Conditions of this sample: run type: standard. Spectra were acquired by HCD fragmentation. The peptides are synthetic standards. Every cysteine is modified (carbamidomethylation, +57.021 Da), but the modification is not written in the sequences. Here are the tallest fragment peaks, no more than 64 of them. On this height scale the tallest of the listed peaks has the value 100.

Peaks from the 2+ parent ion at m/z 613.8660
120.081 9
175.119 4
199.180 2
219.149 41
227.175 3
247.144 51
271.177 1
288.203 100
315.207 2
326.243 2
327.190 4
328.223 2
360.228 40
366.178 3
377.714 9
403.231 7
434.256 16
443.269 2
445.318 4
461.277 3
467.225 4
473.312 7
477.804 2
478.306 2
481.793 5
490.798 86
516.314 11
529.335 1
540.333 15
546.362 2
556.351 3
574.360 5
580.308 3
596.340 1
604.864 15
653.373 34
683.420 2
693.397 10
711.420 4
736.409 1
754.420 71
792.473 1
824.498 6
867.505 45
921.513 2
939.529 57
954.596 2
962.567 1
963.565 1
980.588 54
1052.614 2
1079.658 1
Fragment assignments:
* 120.08 = F immonium
* 175.12 = y1
* 199.18 = LL-28 internal
* 219.15 = a2
* 227.18 = LL internal
* 247.14 = b2
* 271.18 = y2-17
* 288.20 = y2
* 326.24 = VLL internal
* 327.19 = y5^2
* 328.22 = LLT internal
* 360.23 = b3
* 366.18 = HLD internal
* 377.71 = y6^2
* 403.23 = y3
* 434.26 = y7^2
* 445.32 = a4
* 467.23 = THLD internal
* 473.31 = b4
* 481.79 = y8-18^2
* 490.80 = y8^2
* 516.31 = y4
* 540.33 = y9^2
* 546.36 = a5
* 556.35 = b5-18
* 574.36 = b5
* 604.86 = p-18^2
* 653.37 = y5
* 683.42 = a6
* 711.42 = b6
* 736.41 = y6-18
* 754.42 = y6
* 824.50 = b7
* 867.51 = y7
* 921.51 = b8-18
* 939.53 = b8
* 963.57 = y8-17
* 980.59 = y8
* 1052.61 = b9
* 1079.66 = y9
Suggested sequence: FVLLTHLDLR
P(correct): 0.99
Runners-up: nothing close
Elemental formula: C58H95N15O14 | Error: -0.7 ppm | Matched intensity: 96% | Precursor neutral mass: 1225.717 Da | Residues whose order the peaks leave open: none